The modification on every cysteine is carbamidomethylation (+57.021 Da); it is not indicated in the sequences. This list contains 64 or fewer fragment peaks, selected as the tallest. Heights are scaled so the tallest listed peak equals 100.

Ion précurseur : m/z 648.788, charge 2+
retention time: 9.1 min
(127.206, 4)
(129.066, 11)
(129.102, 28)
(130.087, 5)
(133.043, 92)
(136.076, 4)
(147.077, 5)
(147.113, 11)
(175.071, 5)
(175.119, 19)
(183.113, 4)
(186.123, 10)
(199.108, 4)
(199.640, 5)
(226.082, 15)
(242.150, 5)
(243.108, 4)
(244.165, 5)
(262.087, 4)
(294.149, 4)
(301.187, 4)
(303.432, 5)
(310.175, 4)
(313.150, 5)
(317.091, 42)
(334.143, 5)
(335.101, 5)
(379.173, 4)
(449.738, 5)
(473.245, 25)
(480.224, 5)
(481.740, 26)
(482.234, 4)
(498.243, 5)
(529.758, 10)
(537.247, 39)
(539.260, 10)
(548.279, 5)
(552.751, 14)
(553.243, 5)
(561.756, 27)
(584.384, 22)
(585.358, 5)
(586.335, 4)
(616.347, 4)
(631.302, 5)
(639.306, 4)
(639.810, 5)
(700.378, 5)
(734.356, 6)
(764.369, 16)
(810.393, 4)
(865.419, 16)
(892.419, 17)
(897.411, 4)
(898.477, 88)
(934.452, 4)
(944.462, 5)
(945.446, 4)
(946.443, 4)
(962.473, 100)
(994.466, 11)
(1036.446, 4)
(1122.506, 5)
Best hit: SSCPTNLGTGM[+15.9949]R
Certainty: high
Alternative assignments: none close
PTMs: oxidation on M11
Chemical formula: C49H85N17O20S2
Monoisotopic mass: 1295.5598 Da
Cleavages seen: 8 of 11
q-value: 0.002
Protein: Arginine kinase (AWC38_SpisGene11763, A0A2B4S3Q6)
Protein's organism: Stylophora pistillata
Observed mass: 1295.561 Da
Stretches of unproven order: N6-L7, G10-M11
Identified fragments:
immonium C(cam) 133.04
a2 147.08
b2 175.07
y1 175.12
internal PT 199.11
internal PTN 313.15
b3-H2O 317.09
b3 335.10
y3 379.17
y9-CH4SO++ 449.74
y5-CH4SO 473.25
y4 480.22
y9++ 481.74
y10-CH4SO++ 529.76
y5 537.25
y10-H2O++ 552.75
y10-NH3++ 553.24
y10++ 561.76
y6-CH4SO 586.34
y7-CH4SO 700.38
y7 764.37
y8 865.42
y9-CH4SO 898.48
y9-H2O 944.46
y9-NH3 945.45
y9-NH3 isotope 946.44
y9 962.47
y10 1122.51

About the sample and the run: The digesting enzyme was trypsin. The fragments were produced by HCD.